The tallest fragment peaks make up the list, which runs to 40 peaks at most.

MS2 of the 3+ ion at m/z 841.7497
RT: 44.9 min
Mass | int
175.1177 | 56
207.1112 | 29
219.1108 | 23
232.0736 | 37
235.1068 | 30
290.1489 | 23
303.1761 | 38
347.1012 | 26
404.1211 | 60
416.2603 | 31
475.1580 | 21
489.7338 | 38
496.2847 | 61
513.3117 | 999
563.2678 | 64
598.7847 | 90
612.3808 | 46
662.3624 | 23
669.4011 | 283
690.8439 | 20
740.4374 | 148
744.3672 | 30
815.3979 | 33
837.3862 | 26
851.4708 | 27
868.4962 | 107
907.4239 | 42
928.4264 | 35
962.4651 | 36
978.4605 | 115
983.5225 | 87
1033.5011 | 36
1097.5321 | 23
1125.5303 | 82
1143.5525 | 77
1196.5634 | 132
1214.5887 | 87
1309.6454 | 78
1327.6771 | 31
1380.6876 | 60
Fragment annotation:
y(1) +R	175.12
y(2) +Q	303.18
y(3) +L	416.26
y(4) +P	513.31
y(5) +V	612.38
y(6) +G	669.40
y(7) +A	740.44
y(8) +Q	868.50
y(9) +D	983.52
y(10) +C(+57.02)	1143.55
y(11) +A	1214.59
y(12) +L	1327.68
b(2) +YA	235.11
b(9)	907.42
b(10) +A	978.46
b(10)^2+	489.73
b(11) +F	1125.53
b(11)^2+	563.27
b(12) +A	1196.56
b(12)^2+	598.78
b(13) +L	1309.65
b(14) +A	1380.69
b(14)^2+	690.84
y(4)-17	496.28
y(8)-17	851.47
a(2)	207.11
a(11)	1097.53
int(AF)	219.11
int(AC(+57.02))	232.07
int(AAF)	290.15
int(AC(+57.02)D)	347.10
int(C(+57.02)DQ)	404.12
int(AC(+57.02)DQ)	475.16
Likeliest peptide: YATDGRTAAAFALAC(+57.02)DQAGVPLQR (prob. 99%)
PTMs: carbamidomethylation on C15 | Elemental formula: C108H171N33O35S | Precursor mass error: -2.5 ppm | Explained intensity: 93% | Bond coverage: 16 of 23 | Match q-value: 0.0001 | Protein: Probable M18 family aminopeptidase 2 (apeB, I7FLC6) | Protein positions: 337-360 | Measured neutral mass: 2522.227 Da | Residues whose order the peaks leave open: Y1-A2, T3-A9

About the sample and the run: The sample was prepared from Mycolicibacterium smegmatis. Sample conditions: material: cells; genotype: ApeB-FLAG; treatment: anhydrotetracycline induction; dose: 10 ng/mL anhydrotetracycline; time: stationary phase (24 h); medium: Middlebrook 7H9 with 0.2% glycerol and 0.05% Tween 80; extract: anti-FLAG immunoprecipitation eluate. For digestion, trypsin was used. Mass spectrometer: Orbitrap Fusion Lumos. Fragmentation method: HCD.